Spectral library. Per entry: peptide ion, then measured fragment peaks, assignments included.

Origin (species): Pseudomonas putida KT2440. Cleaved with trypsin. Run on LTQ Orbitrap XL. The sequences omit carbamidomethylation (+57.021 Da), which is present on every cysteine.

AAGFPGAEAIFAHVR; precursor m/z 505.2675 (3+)
115.087 (47) a2; 120.080 (97) imm(F); 129.101 (11);
143.081 (48) b2; 155.081 (30) int PG; 175.119 (17) y1;
177.102 (34); 200.102 (47) b3; 226.118 (25) int PGA;
319.175 (32); 355.159 (24) int PGAE; 389.879 (17);
411.246 (5) y3; 426.198 (18) int PGAEA; 482.282 (22) y4;
584.315 (100) y11(2+); 629.349 (59) y5; 742.430 (31) y6;
813.471 (29) y7; 942.512 (15) y8; 1070.578 (27) y10
Chance of being right: 0.99